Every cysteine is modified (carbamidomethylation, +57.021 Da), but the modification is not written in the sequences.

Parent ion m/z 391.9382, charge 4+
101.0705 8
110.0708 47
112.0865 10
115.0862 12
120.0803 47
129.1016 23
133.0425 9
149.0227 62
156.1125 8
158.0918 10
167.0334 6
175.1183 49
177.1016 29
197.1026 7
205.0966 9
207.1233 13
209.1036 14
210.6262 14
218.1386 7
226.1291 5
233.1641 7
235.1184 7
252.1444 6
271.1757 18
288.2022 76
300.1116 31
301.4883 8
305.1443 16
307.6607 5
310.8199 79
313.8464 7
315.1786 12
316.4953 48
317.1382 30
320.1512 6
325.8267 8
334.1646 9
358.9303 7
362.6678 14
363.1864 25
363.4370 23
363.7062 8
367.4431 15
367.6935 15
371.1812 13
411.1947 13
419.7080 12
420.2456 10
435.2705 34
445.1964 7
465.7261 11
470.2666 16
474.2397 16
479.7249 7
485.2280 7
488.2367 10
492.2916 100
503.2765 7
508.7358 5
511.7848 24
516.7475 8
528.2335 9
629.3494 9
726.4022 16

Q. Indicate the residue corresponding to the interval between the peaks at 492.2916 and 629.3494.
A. The observed gap, 137.0578, agrees with the residue mass of histidine (H), 137.0589.

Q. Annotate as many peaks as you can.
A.
101.0705	imm(Q)
110.0708	imm(H)
112.0865	imm(R-NH3)
120.0803	imm(F)
133.0425	a1
158.0918	y1-NH3
175.1183	y1
177.1016	GF-CO internal
205.0966	GF internal
207.1233	PH-CO internal
218.1386	y3++
235.1184	PH internal
271.1757	y2-NH3
288.2022	y2
300.1116	b2-NH3
313.8464	y8+++
315.1786	y5++
317.1382	b2
363.7062	y6++
367.4431	prec-H3PO4++++
367.6935	prec-H3PO4++++ 13C
371.1812	b6-H3PO4++
419.7080	b7-H3PO4++
435.2705	y3
445.1964	b3
470.2666	y8++
488.2367	b8-H3PO4++
492.2916	y4
511.7848	y9-H3PO4++
516.7475	b9-H3PO4++
528.2335	b4-H3PO4
629.3494	y5
726.4022	y6

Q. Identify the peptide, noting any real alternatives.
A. CRQT[Phospho]GRPHGFLR
How sure: 99%

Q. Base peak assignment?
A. What appears at m/z 492.2916 is y4, namely the last 4 residues (GFLR), charge 1+.

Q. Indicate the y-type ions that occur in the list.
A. y1, y2, y3, y4, y5, y6 and y8.